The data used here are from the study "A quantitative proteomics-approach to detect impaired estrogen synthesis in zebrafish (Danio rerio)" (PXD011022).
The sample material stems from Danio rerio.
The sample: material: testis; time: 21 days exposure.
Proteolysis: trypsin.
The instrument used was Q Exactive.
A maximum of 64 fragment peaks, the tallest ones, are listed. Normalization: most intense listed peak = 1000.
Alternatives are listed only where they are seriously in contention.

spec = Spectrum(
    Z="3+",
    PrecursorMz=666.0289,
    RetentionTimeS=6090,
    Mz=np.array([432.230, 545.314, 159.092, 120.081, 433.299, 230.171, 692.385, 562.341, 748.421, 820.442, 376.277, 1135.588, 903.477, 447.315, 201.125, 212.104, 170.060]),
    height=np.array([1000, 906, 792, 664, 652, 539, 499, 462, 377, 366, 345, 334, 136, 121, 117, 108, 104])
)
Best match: [+229.1629]-SDIFQTVDLWEGK[+229.1629] (confidence 0.99)
Molecular formula: C86[13C]8H144N18[15N]2O27 | Calculated mass: 1995.0719 Da | Precursor error: -3.5 ppm | Intensity explained: 96% | Source protein: Transgelin (tagln2, Q6TGT5) | Protein positions: 107-119 | Protein's organism: Danio rerio | Neutral mass: 1995.065 Da
Peak assignments: Imm-F at 120.081 | Imm-W at 159.092 | int TV at 201.125 | tag ion at 230.171 | y1 at 376.277 | b2 at 432.230 | y2 at 433.299 | b3 at 545.314 | y3 at 562.341 | b4 at 692.385 | y4 at 748.421 | b5 at 820.442 | b6-H2O at 903.477 | b8 at 1135.588